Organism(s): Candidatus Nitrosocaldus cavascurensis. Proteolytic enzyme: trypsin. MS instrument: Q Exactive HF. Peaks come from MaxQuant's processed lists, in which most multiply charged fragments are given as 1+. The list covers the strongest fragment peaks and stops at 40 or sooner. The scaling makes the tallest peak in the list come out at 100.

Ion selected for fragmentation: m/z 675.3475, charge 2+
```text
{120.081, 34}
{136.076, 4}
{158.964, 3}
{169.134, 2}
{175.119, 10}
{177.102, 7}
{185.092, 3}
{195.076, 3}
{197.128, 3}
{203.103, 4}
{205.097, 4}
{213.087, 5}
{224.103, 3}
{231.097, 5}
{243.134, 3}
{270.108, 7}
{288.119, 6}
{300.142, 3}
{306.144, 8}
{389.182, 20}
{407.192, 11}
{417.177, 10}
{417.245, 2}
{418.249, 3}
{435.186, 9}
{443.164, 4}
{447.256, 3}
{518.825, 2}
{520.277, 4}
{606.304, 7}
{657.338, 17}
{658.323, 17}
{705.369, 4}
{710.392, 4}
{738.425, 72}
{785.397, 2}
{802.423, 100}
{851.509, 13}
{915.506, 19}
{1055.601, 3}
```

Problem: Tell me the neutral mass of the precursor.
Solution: By the relation M = (m/z − 1.00728) × 2, M is 1348.680 Da.

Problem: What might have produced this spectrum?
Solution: ETGFLPVNAM(+15.99)VR
Match confidence: 99%

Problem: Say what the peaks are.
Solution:
mz,ion
120.081,imm(F)
169.134,internal PV-CO
175.119,y1
177.102,internal GF-CO
197.128,internal PV
203.103,a2
205.097,internal GF
213.087,b2-H2O
231.097,b2
270.108,b3-H2O
288.119,b3
306.144,internal TGF
407.192,a4
417.177,b4-H2O
435.186,b4
606.304,y5
705.369,y6
738.425,y7-CH4SO
785.397,y7-NH3
802.423,y7
851.509,y8-CH4SO
915.506,y8
1055.601,y10-CH4SO

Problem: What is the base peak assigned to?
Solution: The peak at m/z 802.423 is assigned to y7, which represents the last 7 residues (PVNAMVR), charge 1+.

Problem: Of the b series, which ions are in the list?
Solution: b2, b3 and b4.